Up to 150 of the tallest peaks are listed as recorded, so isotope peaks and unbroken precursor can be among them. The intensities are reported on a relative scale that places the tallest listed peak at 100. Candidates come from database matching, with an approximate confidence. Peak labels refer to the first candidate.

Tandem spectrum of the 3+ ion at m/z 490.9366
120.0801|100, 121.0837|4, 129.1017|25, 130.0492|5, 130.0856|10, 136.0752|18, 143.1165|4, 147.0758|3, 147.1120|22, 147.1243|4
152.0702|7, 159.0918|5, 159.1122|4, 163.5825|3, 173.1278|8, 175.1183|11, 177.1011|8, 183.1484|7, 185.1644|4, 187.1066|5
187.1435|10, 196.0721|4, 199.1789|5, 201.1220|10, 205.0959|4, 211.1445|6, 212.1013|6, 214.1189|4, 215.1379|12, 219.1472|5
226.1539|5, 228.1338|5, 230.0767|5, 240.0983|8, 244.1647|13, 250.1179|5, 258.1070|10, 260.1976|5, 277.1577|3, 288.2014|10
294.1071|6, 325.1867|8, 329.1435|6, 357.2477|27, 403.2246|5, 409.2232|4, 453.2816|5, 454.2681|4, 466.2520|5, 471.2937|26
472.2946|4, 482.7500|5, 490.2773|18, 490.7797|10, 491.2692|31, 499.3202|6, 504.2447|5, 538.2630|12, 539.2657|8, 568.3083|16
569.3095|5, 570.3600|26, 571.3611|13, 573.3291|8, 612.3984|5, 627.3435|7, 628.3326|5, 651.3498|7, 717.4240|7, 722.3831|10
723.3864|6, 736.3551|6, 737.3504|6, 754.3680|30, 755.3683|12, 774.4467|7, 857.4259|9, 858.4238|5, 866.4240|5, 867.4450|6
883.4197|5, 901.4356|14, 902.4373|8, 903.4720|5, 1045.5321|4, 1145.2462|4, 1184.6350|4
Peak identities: 147.1120 = y(1)+ +K | 260.1976 = y(2)+ +L | 357.2477 = y(3)+ +P | 471.2937 = y(4)+ +N | 570.3600 = y(5)+ +V | 717.4240 = y(6)+ +F | 774.4467 = y(7)+ +G | 226.1539 = b(2)+ +KP | 453.2816 = b(4)+ +NL | 568.3083 = b(5)+ +D | 754.3680 = b(7)+ +EG | 901.4356 = b(8)+ +F | 129.1017 = y(1)-H2O+ | 130.0856 = y(1)-NH3+ | 454.2681 = y(4)-NH3+ | 736.3551 = b(7)-H2O+ | 883.4197 = b(8)-H2O+ | 177.1011 = internal-GF-CO | 183.1484 = internal-PL-CO | 205.0959 = internal-GF | 211.1445 = internal-PL | 212.1013 = internal-PN | 214.1189 = internal-VN | 228.1338 = internal-NL | 325.1867 = internal-PNL | 120.0801 = Imm-F | 121.0837 = Imm-F 13C | 472.2946 = y(4)+ 13C | 569.3095 = b(5)+ 13C | 571.3611 = y(5)+ 13C | 755.3683 = b(7)+ 13C | 902.4373 = b(8)+ 13C
Possible identities: {"KPNLDEGFVNPLK": "almost certain, 99%"}
Chemical formula: C67H107N17O20
Calculated monoisotopic mass: 1469.7878 Da
Mass error: +0.1 ppm
Backbone bonds with an ion: 10 of 12
Source protein: Large ribosomal subunit protein uL22m (mrpl-22, Q9XX18)
Organism: Caenorhabditis elegans
Precursor neutral mass: 1469.788 Da
Order taken from the database: K1-P2, N3-L4

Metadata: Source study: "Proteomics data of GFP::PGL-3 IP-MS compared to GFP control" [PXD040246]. The sample was prepared from Caenorhabditis elegans. The peptides result from digestion with trypsin. Setup: Orbitrap Exploris 480, HCD.